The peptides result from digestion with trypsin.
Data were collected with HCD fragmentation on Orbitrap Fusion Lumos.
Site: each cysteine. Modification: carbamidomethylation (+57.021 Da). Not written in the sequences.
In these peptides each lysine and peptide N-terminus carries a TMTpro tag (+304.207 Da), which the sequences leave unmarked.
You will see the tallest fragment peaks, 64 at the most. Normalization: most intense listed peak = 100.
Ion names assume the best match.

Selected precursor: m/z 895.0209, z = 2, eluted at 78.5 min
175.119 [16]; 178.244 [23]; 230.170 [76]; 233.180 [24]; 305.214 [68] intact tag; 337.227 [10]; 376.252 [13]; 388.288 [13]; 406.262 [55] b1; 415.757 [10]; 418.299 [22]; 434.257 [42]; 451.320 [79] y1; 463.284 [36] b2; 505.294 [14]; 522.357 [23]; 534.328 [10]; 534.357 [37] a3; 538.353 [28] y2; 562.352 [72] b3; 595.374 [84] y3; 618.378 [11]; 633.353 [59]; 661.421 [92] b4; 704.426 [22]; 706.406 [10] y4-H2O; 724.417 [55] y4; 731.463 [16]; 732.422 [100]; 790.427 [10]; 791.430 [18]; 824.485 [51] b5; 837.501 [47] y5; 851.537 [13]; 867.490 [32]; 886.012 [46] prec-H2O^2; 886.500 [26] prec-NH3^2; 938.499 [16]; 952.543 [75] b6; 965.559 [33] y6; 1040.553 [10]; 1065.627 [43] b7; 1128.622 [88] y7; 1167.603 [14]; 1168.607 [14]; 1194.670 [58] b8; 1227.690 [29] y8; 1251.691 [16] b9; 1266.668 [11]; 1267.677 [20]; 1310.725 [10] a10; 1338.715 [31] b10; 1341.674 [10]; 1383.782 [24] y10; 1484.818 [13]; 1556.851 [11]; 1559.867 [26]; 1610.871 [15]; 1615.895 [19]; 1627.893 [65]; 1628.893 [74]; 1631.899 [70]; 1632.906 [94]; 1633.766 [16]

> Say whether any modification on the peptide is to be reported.
The answer is no.

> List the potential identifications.
1. TGVVYQIEGSK (secure, 99%)

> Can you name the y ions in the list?
y1, y2, y3, y4, y5, y6, y7, y8 and y10.

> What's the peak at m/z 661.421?
The m/z 661.421 peak is b4, meaning the first 4 residues (TGVV), charge 1+.

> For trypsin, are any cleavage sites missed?
Count: 0.

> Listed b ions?
b1, b2, b3, b4, b5, b6, b7, b8, b9 and b10.